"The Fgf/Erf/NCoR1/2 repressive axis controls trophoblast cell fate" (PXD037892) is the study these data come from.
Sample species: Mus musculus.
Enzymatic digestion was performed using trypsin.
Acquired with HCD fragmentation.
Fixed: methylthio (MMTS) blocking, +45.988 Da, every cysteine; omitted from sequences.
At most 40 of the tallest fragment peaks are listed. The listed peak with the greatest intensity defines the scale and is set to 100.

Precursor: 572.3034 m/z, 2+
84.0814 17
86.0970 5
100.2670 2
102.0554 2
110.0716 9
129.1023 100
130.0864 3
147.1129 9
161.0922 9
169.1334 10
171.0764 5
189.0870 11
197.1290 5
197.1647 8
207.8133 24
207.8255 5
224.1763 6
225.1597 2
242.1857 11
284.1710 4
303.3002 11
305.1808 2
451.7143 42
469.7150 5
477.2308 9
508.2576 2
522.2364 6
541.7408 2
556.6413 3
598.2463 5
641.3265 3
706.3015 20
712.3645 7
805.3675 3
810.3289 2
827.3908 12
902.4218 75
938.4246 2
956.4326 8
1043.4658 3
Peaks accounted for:
y1 +K	147.1129
y3 +AS	305.1808
y5 +GD	477.2308
y7 +ND	706.3015
y8 +V	805.3675
y9 +P	902.4218
y9(2+)	451.7143
y10(2+) +I	508.2576
b2 +KI	242.1857
y1-18	129.1023
y1-17	130.0864
b2-18	224.1763
b2-17	225.1597
internal PV-28	169.1334
internal PV	197.1290
internal PVNDGD	598.2463
immonium K-17	84.0814
immonium L/I	86.0970
Assignment: KIPVNDGDASK
Posterior probability: 0.99
PTMs: none; From protein: BCL-6 corepressor (Bcor, Q8CGN4); Order not shown by the fragments: N5-D6, G7-D8, A9-S10